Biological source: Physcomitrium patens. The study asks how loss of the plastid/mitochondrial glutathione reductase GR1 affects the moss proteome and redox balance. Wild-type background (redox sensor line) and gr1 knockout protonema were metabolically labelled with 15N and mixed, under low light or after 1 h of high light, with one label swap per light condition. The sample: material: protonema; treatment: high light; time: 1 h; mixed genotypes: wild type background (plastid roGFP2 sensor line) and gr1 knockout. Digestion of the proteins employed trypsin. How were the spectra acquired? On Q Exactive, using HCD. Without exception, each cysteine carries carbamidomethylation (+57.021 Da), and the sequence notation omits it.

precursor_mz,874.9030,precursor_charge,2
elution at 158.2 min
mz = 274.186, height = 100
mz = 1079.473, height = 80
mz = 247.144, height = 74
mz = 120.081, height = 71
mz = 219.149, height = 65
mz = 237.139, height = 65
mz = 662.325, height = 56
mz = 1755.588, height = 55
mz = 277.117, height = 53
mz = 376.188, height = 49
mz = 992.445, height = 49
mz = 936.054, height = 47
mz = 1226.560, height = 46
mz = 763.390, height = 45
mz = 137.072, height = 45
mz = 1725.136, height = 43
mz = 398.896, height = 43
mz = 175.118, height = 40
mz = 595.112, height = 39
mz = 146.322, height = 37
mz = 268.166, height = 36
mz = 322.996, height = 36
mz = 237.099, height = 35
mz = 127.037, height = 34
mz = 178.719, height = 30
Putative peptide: VFEFFSDCGTVADVR
Confidence in the match: firm
Close rivals: none close
Modified residues: only the fixed ones
Theoretical neutral mass: 1747.7876 Da
Precursor mass error: +2.2 ppm
Explained intensity: 49%
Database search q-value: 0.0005
From protein: RRM domain-containing protein (LOC112291501, A0A2K1LB68)
Location: 155-169
Organism: Physcomitrium patens
Neutral mass: 1747.791 Da
Ions assigned: 175.118 [y1 +R]; 274.186 [y2 +V]; 992.445 [y9]; 1079.473 [y10 +S]; 1226.560 [y11 +F]; 247.144 [b2 +VF]; 376.188 [b3 +E]; 219.149 [a2]; 277.117 [FE internal]; 120.081 [imm F]